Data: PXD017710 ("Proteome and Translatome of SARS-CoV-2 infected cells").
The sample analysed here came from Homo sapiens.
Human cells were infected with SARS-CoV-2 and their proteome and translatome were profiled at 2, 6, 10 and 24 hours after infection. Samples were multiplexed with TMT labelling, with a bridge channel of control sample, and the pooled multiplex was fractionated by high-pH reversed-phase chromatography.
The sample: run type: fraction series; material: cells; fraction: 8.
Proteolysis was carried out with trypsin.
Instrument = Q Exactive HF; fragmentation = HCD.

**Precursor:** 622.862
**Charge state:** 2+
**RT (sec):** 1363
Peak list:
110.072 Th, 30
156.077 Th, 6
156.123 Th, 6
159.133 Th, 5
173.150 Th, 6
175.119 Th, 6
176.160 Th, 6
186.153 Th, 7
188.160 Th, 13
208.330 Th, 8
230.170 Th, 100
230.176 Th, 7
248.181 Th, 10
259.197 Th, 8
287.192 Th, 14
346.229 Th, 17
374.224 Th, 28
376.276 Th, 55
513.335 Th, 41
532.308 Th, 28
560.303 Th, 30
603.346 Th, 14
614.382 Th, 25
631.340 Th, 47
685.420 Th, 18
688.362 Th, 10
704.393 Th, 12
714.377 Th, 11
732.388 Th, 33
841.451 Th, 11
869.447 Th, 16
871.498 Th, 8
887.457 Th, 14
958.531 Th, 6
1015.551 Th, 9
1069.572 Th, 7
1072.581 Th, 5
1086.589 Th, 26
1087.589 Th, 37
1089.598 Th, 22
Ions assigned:
- whole tag, 230.170
- y1, 376.276
- b4, 631.340
- y2, 513.335
- b5, 732.388
- b3, 560.303
- imm. H, 110.072
- a3, 532.308
- b2, 374.224
- y3, 614.382
- y4, 685.420
- a2, 346.229
- b6, 869.447
- a4, 603.346
- b1, 287.192
- a5, 704.393
- a6, 841.451
- b5-H2O, 714.377
- a1, 259.197
- y5, 871.498
- y6, 958.531
Peptide matches:
- [TMT6plex]-GSWATHK[TMT6plex] (99%)
Mods: a TMT 6/10/11-plex tag on the N-terminus and a TMT 6/10/11-plex tag on K7 | Chemical formula: C51[13C]8H91N13[15N]2O14 | Intensity explained: 72% | Cleavages seen: 6 of 6 | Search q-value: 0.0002 | Protein: Methionine aminopeptidase 1 (METAP1, P53582) | Taxon: Homo sapiens | Order taken from the database: none